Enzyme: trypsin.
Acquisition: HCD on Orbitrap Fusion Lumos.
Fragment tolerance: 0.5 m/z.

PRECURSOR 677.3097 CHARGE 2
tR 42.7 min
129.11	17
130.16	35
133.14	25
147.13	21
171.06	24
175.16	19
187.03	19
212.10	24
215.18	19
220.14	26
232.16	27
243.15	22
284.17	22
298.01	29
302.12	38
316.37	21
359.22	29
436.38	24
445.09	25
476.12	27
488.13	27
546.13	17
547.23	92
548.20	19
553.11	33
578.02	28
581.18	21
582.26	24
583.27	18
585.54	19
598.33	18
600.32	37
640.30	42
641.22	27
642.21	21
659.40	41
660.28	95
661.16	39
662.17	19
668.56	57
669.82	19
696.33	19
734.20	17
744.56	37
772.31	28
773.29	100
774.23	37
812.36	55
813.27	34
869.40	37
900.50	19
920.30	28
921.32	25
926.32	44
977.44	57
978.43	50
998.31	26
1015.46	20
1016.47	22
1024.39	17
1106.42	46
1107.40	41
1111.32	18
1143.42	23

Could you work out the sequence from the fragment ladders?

Precursor record: m/z 677.3097 | charge 2+ | neutral mass 1352.605 Da.

y series, reading in from the C-terminus, initial value water plus a proton (19.018):
y1 175.16: +156.14 = R
y2 232.16: +57.00 = G
y4 476.12: +243.96 = a gap that could be D + E, or F + P, or L/I + M, or M(+15.99) + P
y5 547.23: +71.11 = A
y6 660.28: +113.05 = L/I
y7 773.29: +113.01 = L/I
y8 920.30: +147.01 = F
y9 977.44: +57.14 = G
y10 1106.42: +128.98 = E
Delta mass, final y ion to intact peptide (MH+): 247.19 = a gap that could be C(+57.02) + S

Combined: [gap 247.19]EGFLLA[gap 243.96]GR. These steps give only the mass of each gap. L stands for leucine or isoleucine, which have the same mass.

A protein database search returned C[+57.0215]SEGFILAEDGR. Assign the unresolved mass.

The gap of 247.19 is C[+57.0215]S, calculated 247.063.
The gap of 243.96 is ED, calculated 244.070.
The peptide's calculated mass is 1352.603 Da.

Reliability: very high, 99%
Peak annotations:
773.29 y7
660.28 y6
547.23 y5
977.44 y9
668.56 p-18^2+
1106.42 y10
1107.40 y10 M+1
661.16 y6 M+1
774.23 y7 M+1
553.11 a5
920.30 y8
232.16 y2
476.12 y4
220.14 a2
581.18 b5
548.20 y5 M+1
175.16 y1